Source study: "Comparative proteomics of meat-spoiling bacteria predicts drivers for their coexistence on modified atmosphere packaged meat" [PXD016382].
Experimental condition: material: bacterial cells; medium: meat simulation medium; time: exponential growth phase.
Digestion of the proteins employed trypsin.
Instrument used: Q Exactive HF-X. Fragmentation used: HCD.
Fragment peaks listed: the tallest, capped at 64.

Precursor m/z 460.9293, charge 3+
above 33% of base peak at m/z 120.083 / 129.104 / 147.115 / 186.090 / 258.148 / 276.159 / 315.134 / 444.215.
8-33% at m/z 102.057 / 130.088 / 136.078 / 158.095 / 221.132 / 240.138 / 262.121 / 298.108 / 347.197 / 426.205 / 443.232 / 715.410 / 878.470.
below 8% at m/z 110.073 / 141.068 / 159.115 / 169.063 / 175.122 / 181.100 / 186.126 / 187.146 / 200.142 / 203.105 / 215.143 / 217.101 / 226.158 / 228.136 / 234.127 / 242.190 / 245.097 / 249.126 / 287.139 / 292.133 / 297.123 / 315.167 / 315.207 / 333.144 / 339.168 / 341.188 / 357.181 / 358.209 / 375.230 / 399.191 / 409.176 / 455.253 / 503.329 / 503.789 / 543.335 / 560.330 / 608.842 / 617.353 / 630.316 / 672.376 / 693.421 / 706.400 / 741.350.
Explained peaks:
* 102.057 = immonium E
* 120.083 = immonium F
* 129.104 = y1-H2O
* 130.088 = y1-NH3
* 136.078 = immonium Y
* 147.115 = y1
* 234.127 = a2
* 245.097 = b2-NH3
* 258.148 = y2-H2O
* 262.121 = b2
* 276.159 = y2
* 341.188 = int(PDK)
* 358.209 = y6^2
* 375.230 = y3
* 455.253 = parent-NH3^3
* 503.329 = y4
* 503.789 = y8^2
* 560.330 = y9^2
* 608.842 = y10-NH3^2
* 617.353 = y10^2
* 715.410 = y6
* 878.470 = y7
First choice: FNIKYPDKVEK
Assignment confidence: 0.99
Formula: C65H101N15O18; Calculated monoisotopic mass: 1379.7449 Da; Precursor mass error: +15.3 ppm; Bond coverage: 9 of 10; Source protein: Lipoprotein (CNY62_09965, A0A1D2LFS4); Species: Brochothrix thermosphacta; Order not fixed by the main ion series: P6-D7